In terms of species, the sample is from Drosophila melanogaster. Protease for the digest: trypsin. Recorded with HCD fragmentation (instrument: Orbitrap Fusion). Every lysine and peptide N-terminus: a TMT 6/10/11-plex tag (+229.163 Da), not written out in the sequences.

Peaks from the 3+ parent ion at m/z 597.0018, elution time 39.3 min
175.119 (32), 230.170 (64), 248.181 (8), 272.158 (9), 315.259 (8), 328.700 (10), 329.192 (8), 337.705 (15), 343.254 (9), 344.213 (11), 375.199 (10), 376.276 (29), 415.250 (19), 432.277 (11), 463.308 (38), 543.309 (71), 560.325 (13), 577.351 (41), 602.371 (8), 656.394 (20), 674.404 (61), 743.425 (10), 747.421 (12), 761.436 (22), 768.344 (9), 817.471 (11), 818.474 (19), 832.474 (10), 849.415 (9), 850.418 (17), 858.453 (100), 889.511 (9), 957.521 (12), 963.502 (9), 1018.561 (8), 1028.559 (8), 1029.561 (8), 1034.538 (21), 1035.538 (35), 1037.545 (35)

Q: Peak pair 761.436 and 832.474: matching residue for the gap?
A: Measured gap 71.038 versus residue mass 71.037: a match to alanine (A).

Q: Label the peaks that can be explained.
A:
y1 +K: 376.276
y2 +S: 463.308
y3 +N: 577.351
y4 +P: 674.404
y4++: 337.705
y5 +S: 761.436
y6 +A: 832.474
b1 +N: 344.213
b2 +A: 415.250
b3 +Q: 543.309
b4 +L: 656.394
b5 +S: 743.425
b6 +D: 858.453
b7 +V: 957.521
b8 +A: 1028.559
y3-NH3: 560.325
y4-H2O++: 328.700
y4-NH3++: 329.192
intact tag: 230.170
b8 13C: 1029.561

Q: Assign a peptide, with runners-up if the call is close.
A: NAQLSDVASPNSK (0.99)